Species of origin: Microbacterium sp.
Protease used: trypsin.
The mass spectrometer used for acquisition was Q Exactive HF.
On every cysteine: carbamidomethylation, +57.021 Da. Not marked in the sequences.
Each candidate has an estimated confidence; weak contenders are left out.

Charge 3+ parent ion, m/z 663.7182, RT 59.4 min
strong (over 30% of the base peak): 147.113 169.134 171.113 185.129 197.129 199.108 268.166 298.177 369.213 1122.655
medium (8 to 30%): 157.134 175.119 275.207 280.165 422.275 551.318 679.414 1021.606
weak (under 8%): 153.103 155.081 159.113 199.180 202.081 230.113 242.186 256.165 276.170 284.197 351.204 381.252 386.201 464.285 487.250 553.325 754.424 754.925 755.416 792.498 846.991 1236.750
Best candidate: TPVALASNLTTQLKEFKK [confident]
Elemental formula: C90H153N23O27; Share of listed intensity explained: 89%; Cleavages seen: 11 of 17; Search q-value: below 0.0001; Order not shown by the fragments: T1-P2, L5-L9, T11-Q12
Peak annotations: 147.113: y1, 157.134: int. AL-CO, 169.134: int. PV-CO, 171.113: a2, 185.129: int. AL, 197.129: int. PV, 199.108: b2, 202.081: int. SN, 230.113: int. TQ, 242.186: int. LK, 256.165: int. ALA, 268.166: int. PVA, 275.207: y2, 276.170: int. FK, 280.165: b3-H2O, 284.197: int. VAL, 298.177: b3, 351.204: b4-H2O, 369.213: b4, 381.252: int. PVAL, 386.201: int. LASN, 422.275: y3, 464.285: b5-H2O, 551.318: y4, 679.414: y5, 792.498: y6, 1021.606: y8, 1122.655: y9